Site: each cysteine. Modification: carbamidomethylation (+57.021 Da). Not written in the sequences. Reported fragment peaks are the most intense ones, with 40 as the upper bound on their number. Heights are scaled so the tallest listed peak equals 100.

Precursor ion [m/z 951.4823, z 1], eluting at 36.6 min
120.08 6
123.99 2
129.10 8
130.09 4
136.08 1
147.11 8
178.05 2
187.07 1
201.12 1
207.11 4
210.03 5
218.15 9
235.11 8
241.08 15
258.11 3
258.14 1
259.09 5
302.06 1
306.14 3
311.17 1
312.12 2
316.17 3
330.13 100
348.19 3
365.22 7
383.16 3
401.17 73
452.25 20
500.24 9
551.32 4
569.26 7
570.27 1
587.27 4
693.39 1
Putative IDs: {"(+42.01)-TDAAVSFAK": "99%"}
Mods: acetylation on the N-terminus | Molecular formula: C42H66N10O15 | Calculated mass: 950.4709 Da | Protein match: ADP/ATP translocase 2 (Slc25a5, P51881) | Residues: 2-10 | Protein's organism: Mus musculus | Residues the ladder does not order: T1-D2
Explained peaks: {"120.08": "immonium F", "129.10": "y1-H2O", "147.11": "y1", "187.07": "internal DA", "207.11": "internal SF-CO", "218.15": "y2", "235.11": "internal SF", "258.11": "internal DAA", "258.14": "internal AVS", "259.09": "b2", "306.14": "internal SFA", "330.13": "b3", "365.22": "y3", "383.16": "b4-H2O", "401.17": "b4", "452.25": "y4", "500.24": "b5", "551.32": "y5", "569.26": "b6-H2O", "587.27": "b6", "693.39": "y7"}

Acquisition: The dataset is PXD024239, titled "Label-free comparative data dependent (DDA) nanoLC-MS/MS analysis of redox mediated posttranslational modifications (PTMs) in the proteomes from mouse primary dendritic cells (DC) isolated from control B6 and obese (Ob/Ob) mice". The material is from Mus musculus. The peptides result from digestion with trypsin. Data were collected on Q Exactive HF.